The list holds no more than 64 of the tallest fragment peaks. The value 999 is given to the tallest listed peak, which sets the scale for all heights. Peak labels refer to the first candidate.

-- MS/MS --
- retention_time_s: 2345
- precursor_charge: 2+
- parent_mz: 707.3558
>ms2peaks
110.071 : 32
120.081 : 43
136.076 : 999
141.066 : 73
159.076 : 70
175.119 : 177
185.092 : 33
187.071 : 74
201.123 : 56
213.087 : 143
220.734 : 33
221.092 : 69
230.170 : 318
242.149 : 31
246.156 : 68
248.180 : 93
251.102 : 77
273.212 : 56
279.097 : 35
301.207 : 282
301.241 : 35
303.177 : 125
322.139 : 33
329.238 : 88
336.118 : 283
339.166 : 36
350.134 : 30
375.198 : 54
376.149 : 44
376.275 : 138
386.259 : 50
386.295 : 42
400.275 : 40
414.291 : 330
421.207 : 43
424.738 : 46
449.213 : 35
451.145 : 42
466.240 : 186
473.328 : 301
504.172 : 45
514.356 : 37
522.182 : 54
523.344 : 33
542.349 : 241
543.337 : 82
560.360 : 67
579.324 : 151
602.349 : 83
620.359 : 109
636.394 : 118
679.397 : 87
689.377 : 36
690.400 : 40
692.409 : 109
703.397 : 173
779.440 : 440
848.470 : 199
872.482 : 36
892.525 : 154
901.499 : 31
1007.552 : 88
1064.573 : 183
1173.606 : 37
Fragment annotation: 136.08 = imm Y; 159.08 = a2; 175.12 = y1; 187.07 = b2; 201.12 = int. IS; 221.09 = int. YG; 246.16 = y2; 251.10 = int. DY-CO; 279.10 = int. DY; 303.18 = y3; 322.14 = a3; 336.12 = int. DYG; 350.13 = b3; 449.21 = y4-NH3; 451.15 = int. DYGD; 466.24 = y4; 504.17 = b5-H2O; 522.18 = b5; 579.32 = y5; 692.41 = y6; 779.44 = y7; 892.53 = y8; 1007.55 = y9; 1064.57 = y10
Putative IDs:
  ADYGDISLLYGAR, 99%
Chemical formula: C63H96N16O21
Precursor mass error: +2.4 ppm
Explained intensity: 49%
Bond coverage: 11 of 12
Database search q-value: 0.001
From protein: Hydrogenase (DQK91_21740, A0A6P1ZBM7)

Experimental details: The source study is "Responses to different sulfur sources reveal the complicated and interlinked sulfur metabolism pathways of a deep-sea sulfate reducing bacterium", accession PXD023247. Sample origin: Oceanidesulfovibrio marinus. The sample: run type: fraction series; strain: CS1; material: cells. Protein digestion was performed with trypsin. The instrument in this experiment was Q Exactive Plus; ions were fragmented by HCD.